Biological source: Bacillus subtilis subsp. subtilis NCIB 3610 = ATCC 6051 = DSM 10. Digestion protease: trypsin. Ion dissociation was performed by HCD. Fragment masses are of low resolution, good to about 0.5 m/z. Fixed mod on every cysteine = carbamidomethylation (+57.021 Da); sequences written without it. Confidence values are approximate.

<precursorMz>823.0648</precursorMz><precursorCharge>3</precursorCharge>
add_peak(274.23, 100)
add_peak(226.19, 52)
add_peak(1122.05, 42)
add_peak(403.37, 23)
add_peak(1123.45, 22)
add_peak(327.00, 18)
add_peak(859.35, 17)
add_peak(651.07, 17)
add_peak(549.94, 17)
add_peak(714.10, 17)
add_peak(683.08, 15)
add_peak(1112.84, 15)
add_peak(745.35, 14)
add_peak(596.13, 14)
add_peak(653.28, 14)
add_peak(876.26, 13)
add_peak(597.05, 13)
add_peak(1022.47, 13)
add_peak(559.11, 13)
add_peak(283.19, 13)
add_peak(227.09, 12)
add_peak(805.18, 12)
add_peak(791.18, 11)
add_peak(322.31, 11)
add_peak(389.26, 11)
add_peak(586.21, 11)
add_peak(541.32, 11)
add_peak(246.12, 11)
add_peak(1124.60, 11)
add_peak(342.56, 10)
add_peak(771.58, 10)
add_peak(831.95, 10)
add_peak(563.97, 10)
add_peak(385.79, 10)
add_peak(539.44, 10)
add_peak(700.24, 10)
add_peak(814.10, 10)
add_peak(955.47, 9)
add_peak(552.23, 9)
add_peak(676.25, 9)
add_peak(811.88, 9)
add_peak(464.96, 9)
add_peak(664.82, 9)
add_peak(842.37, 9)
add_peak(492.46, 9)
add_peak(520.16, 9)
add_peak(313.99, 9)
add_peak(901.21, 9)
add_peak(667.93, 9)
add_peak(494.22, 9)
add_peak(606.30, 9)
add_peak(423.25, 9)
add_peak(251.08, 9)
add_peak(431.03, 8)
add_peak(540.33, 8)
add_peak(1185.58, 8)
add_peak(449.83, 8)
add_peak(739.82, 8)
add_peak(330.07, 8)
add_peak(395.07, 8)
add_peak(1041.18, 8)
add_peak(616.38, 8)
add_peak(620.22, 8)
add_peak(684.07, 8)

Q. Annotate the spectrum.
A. b2 (226.19), y2 (274.23), b3 (283.19), y3 (389.26), b8^2 (403.37), b5-H2O (423.25), b11^2 (563.97), y5 (616.38), y18^3 (700.24), y12^2 (739.82), y6 (745.35), b15^2 or b8 (805.18), y14^2 (831.95), y7-NH3 (842.37), y7 (859.35), b9 (876.26), y8 (1022.47), y9 (1123.45), y9 isotope (1124.60), y21^2 (1185.58)

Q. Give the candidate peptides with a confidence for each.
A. PQGSAVQHALHSMTYNEVQDVR
How sure: 0.99
Could also be: none found

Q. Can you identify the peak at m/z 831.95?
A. m/z: 831.95 | Ion: y14^2 | Description: the last 14 residues (ALHSMTYNEVQDVR), charge 2+

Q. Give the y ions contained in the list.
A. y2, y3, y5, y6, y7, y8, y9, y12, y14, y18 and y21.

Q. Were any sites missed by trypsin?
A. Missed cleavages: none.